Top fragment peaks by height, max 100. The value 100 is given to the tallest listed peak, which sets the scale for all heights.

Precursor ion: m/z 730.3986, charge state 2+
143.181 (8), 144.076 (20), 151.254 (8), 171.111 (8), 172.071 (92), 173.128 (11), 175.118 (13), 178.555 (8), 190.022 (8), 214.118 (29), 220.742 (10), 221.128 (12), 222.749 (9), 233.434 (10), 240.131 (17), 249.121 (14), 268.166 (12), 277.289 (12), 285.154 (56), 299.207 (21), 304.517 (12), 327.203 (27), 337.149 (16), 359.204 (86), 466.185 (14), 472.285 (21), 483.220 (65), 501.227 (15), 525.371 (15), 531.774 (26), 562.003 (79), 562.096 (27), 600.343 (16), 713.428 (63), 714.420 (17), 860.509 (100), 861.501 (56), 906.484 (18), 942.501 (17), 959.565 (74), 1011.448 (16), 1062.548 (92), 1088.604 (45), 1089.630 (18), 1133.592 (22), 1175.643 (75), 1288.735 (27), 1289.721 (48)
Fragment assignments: 144.076 (a(1)), 172.071 (b(1)), 175.118 (y(1)), 285.154 (b(2)), 359.204 (y(3)), 472.285 (y(4)), 483.220 (b(4)-H2O), 501.227 (b(4)), 600.343 (y(5)), 713.428 (y(6)), 959.565 (y(8)), 1088.604 (y(9)), 1175.643 (y(10)), 1288.735 (y(11))
Ranked matches:
* [Carbamyl]-QLSEVFIQLPSR | confident
Formula: C65H106N18O20; Monoisotopic mass: 1458.7831 Da; Mass error: -0.3 ppm; Explained intensity: 45%; Bond coverage: 9 of 11; Measured neutral mass: 1458.783 Da

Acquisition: The sample was obtained from Homo sapiens. Sample details: strain: NB4; material: cells; medium: RPMI-1640; method: label-free nanoLC-MS/MS, Q Exactive, Top10 HCD. Cleaved with trypsin. Precursor fragmentation: HCD.